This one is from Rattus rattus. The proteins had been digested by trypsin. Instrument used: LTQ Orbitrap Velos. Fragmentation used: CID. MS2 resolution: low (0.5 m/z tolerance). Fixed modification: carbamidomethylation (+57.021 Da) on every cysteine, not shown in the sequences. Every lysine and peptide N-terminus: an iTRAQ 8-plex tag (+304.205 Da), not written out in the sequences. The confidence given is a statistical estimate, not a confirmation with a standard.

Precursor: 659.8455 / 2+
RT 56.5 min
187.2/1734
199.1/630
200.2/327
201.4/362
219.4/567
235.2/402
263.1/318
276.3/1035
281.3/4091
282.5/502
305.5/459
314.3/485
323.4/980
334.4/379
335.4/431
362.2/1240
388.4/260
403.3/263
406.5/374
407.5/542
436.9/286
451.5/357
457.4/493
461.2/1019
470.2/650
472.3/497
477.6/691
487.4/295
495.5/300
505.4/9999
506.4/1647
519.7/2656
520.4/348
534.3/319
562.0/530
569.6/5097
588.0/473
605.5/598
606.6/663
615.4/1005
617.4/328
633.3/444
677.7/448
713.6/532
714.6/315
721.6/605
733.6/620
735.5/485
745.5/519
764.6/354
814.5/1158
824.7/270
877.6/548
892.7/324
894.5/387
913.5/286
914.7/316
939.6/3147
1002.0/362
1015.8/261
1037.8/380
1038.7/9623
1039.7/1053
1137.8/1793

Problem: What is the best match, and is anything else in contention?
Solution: TVTAM[+15.9949]DVVY, high, 99%

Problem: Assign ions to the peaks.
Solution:
y2 281.3
y4 495.5
y6 713.6
y7 814.5
y8 913.5
b1 406.5
b2 505.4
b3 606.6
b5 824.7
b6 939.6
b7 1038.7
b8 1137.8
y3-H2O 362.2
b2-H2O 487.4
b2 iso1 506.4
y6 iso1 714.6
b7 iso1 1039.7

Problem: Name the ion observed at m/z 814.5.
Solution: m/z 814.5 corresponds to y7, i.e. the last 7 residues (TAMDVVY), charge 1+.

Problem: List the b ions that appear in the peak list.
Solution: b1, b2, b3, b5, b6, b7 and b8.

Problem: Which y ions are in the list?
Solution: y2, y4, y6, y7 and y8.